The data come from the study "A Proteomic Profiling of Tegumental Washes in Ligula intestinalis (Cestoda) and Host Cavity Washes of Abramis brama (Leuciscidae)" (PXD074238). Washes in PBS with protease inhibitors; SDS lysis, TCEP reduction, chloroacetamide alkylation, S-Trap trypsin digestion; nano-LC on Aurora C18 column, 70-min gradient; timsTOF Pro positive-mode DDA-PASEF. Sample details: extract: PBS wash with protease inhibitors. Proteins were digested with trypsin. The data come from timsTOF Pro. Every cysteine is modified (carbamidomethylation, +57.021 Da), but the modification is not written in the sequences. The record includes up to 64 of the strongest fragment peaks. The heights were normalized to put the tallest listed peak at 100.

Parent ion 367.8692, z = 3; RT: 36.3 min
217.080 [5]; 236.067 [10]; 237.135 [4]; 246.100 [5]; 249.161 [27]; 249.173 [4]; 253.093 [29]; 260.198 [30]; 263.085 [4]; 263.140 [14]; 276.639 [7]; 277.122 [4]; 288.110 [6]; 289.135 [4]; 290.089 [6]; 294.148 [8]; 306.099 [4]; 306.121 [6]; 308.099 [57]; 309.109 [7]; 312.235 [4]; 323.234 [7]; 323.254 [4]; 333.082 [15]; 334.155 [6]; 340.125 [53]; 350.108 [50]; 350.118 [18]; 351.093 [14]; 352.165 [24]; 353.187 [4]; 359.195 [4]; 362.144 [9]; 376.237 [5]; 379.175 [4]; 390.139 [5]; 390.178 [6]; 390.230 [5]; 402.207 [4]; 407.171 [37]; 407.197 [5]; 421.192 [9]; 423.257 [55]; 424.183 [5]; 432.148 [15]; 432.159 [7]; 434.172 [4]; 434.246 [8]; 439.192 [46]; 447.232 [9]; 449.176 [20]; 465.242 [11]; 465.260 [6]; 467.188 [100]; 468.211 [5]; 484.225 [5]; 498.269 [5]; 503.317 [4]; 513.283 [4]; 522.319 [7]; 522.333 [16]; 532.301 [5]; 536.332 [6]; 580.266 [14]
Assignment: DDHVLVYLK [0.45]; DDHVIVYLK [0.45]
Mass alone cannot separate the I and L versions.
Precursor neutral mass: 1100.586 Da
Ions assigned (best match): 467.19 b4; 423.26 y3; 340.13 a3; 350.11 b3-H2O; 439.19 a4; 260.20 y2; 449.18 b4-H2O; 522.33 y4; 580.27 b5; 465.24 int DHVL